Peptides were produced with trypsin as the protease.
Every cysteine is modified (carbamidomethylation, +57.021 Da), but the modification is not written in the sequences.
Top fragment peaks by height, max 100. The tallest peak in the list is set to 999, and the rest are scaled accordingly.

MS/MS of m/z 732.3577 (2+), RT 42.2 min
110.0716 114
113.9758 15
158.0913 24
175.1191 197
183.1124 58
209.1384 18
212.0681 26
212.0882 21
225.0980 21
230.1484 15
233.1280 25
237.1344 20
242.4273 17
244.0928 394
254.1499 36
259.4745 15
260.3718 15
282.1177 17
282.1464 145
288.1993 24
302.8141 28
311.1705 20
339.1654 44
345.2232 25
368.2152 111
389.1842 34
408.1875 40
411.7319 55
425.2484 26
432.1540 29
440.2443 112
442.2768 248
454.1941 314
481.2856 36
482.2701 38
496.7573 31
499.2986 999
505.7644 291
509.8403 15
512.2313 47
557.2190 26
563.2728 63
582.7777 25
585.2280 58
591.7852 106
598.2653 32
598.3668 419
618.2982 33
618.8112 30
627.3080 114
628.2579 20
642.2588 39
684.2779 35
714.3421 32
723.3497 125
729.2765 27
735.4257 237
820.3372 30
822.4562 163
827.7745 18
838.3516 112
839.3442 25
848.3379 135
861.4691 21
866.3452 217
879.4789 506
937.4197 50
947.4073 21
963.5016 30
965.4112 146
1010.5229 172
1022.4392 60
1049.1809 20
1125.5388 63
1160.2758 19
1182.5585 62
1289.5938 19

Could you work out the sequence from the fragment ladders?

Precursor: m/z 732.3577; charge: 2+; neutral mass: 1462.701 Da.

y series, C-terminal end first, starting from the mass of water plus a proton (19.018):
y1 175.1191: +156.1013 = R
y2 288.1993: +113.0802 = L/I
y3 345.2232: +57.0239 = G
y4 442.2768: +97.0536 = P
y5 499.2986: +57.0218 = G
y6 598.3668: +99.0682 = V
y7 735.4257: +137.0589 = H
y8 822.4562: +87.0305 = S
y9 879.4789: +57.0227 = G
y10 1010.5229: +131.0440 = M
y11 1125.5388: +115.0159 = D
y12 1182.5585: +57.0197 = G
MH+ exceeds the last y ion by 281.15, corresponding to a gap (residues unknown)

In the b series, reading runs from the N-terminus and begins at a proton (1.007):
b(n) 282.1464: +281.1391 = a gap (residues unknown)
b(n) 339.1654: +57.0190 = G
b(n) 454.1941: +115.0287 = D
b(n) 585.2280: +131.0339 = M
b(n) 642.2588: +57.0308 = G
b(n) 729.2765: +87.0177 = S
b(n) 866.3452: +137.0687 = H
b(n) 965.4112: +99.0660 = V
b(n) 1022.4392: +57.0280 = G
b(n) 1289.5938: +267.1546 = a gap (residues unknown)
Difference between MH+ less water and the last b ion: 156.10 = R

From these steps alone: {281.1391}GDMGSHVGPGLR. Read L as L or I.

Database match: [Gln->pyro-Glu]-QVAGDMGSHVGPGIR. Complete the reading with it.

Gap 281.1391 -> [Gln->pyro-Glu]-QVA (281.138)
Total: 1462.699 Da calculated, 1462.701 Da from the precursor.

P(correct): 99%
Identified fragments: imm H (110.0716) | y1-NH3 (158.0913) | y1 (175.1191) | a2 (183.1124) | HV-CO internal (209.1384) | SH internal (225.0980) | HV internal (237.1344) | AGD internal (244.0928) | a3 (254.1499) | GSH internal (282.1177) | b3 (282.1464) | y2 (288.1993) | a4 (311.1705) | b4 (339.1654) | y3 (345.2232) | y7 2+ (368.2152) | y8 2+ (411.7319) | y4-NH3 (425.2484) | y9 2+ (440.2443) | y4 (442.2768) | b5 (454.1941) | y5-NH3 (482.2701) | y10-H2O 2+ (496.7573) | y5 (499.2986) | y10 2+ (505.7644) | y11 2+ (563.2728) | y12-H2O 2+ (582.7777) | b6 (585.2280) | y12 2+ (591.7852) | y6 (598.3668) | y13-H2O 2+ (618.2982) | y13 2+ (627.3080) | b7 (642.2588) | p-H2O 2+ (723.3497) | b8 (729.2765) | y7 (735.4257) | y8 (822.4562) | a9 (838.3516) | b9-H2O (848.3379) | y9-H2O (861.4691) | b9 (866.3452) | y9 (879.4789) | a10 (937.4197) | b10-H2O (947.4073) | b10 (965.4112) | y10 (1010.5229) | b11 (1022.4392) | y11 (1125.5388) | y12 (1182.5585) | b14 (1289.5938)